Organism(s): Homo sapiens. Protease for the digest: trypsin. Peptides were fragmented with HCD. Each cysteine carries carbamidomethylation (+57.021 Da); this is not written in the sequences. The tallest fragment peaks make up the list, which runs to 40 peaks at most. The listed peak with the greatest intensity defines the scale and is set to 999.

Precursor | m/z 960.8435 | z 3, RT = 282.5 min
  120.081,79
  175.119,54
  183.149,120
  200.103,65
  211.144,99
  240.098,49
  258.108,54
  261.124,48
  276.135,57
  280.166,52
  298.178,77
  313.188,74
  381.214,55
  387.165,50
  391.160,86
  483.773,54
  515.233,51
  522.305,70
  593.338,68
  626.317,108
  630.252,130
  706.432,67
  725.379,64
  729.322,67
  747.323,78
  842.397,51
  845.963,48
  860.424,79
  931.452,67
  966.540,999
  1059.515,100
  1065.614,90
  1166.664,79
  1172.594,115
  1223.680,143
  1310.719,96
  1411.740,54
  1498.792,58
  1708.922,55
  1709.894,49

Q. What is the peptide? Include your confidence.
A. EQFQDVLAQIPLSTSGTVPYLAFLSR
Confidence: 99%

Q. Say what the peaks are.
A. 120.081 immonium F, 175.119 y1, 183.149 internal IP-CO, 200.103 internal AQ, 211.144 internal IP, 240.098 b2-H2O, 258.108 b2, 261.124 internal PY, 276.135 internal QF, 280.166 internal PLS-H2O, 298.178 internal PLS, 313.188 internal LAQ, 387.165 b3-H2O, 391.160 internal FQD, 483.773 y8^2+, 515.233 b4-H2O, 522.305 y4, 593.338 y5, 630.252 b5-H2O, 706.432 y6, 729.322 b6-H2O, 747.323 b6, 842.397 b7-H2O, 845.963 y16-H2O^2+, 860.424 b7, 931.452 b8, 966.540 y8, 1059.515 b9, 1065.614 y9, 1166.664 y10, 1172.594 b10, 1223.680 y11, 1310.719 y12, 1411.740 y13, 1498.792 y14, 1708.922 y16

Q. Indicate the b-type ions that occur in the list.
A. b2, b6, b7, b8, b9 and b10.

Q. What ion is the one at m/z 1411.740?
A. Peak at m/z 1411.740, assigned y13: the last 13 residues (TSGTVPYLAFLSR), charge 1+.

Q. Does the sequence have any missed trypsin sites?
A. None were missed.

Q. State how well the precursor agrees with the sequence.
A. From the calculated m/z, 960.8429, an error of +0.6 ppm follows.